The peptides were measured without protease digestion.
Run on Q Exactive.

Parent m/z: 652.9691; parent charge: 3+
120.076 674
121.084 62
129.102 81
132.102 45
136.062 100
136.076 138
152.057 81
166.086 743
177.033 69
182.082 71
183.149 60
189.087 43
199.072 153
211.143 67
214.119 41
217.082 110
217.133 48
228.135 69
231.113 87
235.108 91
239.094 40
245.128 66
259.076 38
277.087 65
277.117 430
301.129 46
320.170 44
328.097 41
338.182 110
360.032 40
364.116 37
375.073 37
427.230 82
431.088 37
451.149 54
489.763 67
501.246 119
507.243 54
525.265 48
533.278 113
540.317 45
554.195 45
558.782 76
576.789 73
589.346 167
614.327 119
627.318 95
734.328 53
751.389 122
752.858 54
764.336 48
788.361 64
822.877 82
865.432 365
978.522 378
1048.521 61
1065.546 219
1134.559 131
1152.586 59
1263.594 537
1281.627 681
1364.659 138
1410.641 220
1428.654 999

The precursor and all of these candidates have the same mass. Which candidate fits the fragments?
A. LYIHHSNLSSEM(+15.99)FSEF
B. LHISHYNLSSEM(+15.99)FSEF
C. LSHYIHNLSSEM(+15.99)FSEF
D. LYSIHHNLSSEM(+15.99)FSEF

Pick C, LSHYIHNLSSEM(+15.99)FSEF.

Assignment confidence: 0.99
Matched peaks:
166.086 y1
338.182 b3
501.246 b4
614.327 b5
751.389 b6
865.432 b7
978.522 b8
489.763 b8²⁺
1065.546 b9
533.278 b9²⁺
1152.586 b10
576.789 b10²⁺
1281.627 b11
1428.654 b12
788.361 b13²⁺
277.117 y2-H2O
320.170 b3-H2O
1048.521 b9-NH3
1134.559 b10-H2O
1263.594 b11-H2O
1364.659 b12-CH4SO
1410.641 b12-H2O
822.877 b14-H2O²⁺
189.087 int(SE-CO)
199.072 int(SE-H2O)
217.082 int(SE)
228.135 int(NL)
235.108 int(FS)
259.076 int(EM(+15.99)-H2O)
277.087 int(EM(+15.99))
301.129 int(HY)
364.116 int(SEM(+15.99))
451.149 int(SSEM(+15.99))
136.076 immonium Y